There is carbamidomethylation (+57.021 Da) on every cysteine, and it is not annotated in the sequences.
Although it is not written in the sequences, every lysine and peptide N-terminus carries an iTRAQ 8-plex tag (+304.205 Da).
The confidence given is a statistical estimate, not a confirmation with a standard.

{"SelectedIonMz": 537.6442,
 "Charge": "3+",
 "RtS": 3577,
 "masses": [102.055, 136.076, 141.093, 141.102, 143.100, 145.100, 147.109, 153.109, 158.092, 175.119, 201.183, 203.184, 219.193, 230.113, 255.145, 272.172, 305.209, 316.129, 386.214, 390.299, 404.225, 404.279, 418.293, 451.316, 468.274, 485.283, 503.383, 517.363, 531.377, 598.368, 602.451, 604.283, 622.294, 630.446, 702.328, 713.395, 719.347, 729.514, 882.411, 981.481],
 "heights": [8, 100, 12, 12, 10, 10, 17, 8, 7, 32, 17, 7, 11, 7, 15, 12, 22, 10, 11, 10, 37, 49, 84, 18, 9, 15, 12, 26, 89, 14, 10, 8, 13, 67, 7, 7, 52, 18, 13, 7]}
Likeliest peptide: LLVVYPW[+31.9898]TQR
Confidence: 90%
Modifications: dioxidation on W7; Molecular formula: C69[13C]7H119N18[15N]O19; Calculated mass: 1609.9135 Da; Matched intensity: 66%; Cleavages seen: 8 of 9; Neutral mass: 1609.911 Da; Residues whose order the peaks leave open: T8-Q9
Peak annotations: 175.119 -> y1, 404.225 -> y3, 622.294 -> y4, 719.347 -> y5, 882.411 -> y6, 981.481 -> y7, 418.293 -> b1, 531.377 -> b2, 630.446 -> b3, 729.514 -> b4, 158.092 -> y1-NH3, 386.214 -> y3-H2O, 604.283 -> y4-H2O, 702.328 -> y5-NH3, 390.299 -> a1, 503.383 -> a2, 602.451 -> a3, 230.113 -> internal TQ, 316.129 -> internal PW[+31.9898], 136.076 -> imm Y

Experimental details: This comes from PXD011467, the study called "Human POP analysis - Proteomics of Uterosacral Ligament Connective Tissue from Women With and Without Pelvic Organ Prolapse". The material is from Homo sapiens. Digestion protease: trypsin. MS used: Q Exactive.